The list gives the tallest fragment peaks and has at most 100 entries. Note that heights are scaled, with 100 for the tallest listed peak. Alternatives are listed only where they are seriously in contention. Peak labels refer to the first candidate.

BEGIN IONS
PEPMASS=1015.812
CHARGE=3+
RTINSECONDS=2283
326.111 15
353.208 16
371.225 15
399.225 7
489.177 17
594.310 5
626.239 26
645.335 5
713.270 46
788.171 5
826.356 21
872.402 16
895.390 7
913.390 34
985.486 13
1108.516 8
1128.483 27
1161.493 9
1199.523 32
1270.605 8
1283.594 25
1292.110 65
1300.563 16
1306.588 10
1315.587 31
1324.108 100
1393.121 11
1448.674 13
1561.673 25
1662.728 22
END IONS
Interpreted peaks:
ion	m/z
y2	326.111
b4	399.225
y3	489.177
int(PIVM[+15.9949]H)	594.310
y4	626.239
y5	713.270
y6	826.356
y7	913.390
y9	1128.483
y10	1199.523
b11	1270.605
y23-CH4SO^2	1292.110
y11	1300.563
y23-NH3^2	1315.587
y23^2	1324.108
y14	1561.673
y15	1662.728
Peptide candidates:
* ELGVPIVM[+15.9949]HDYLTGGFTANTSLSHYC[+47.9847]R	uncertain, 60%
* ELGVP[+15.9949]IVMHDYLTGGFTANTSLSHYC[+47.9847]R	outside chance, 20%
* ELGVPIVMH[+15.9949]DYLTGGFTANTSLSHYC[+47.9847]R	outside chance, 5%

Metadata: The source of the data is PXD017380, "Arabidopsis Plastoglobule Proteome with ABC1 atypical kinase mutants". Origin (species): Arabidopsis thaliana. Protease: trypsin. Acquisition instrument: Q Exactive.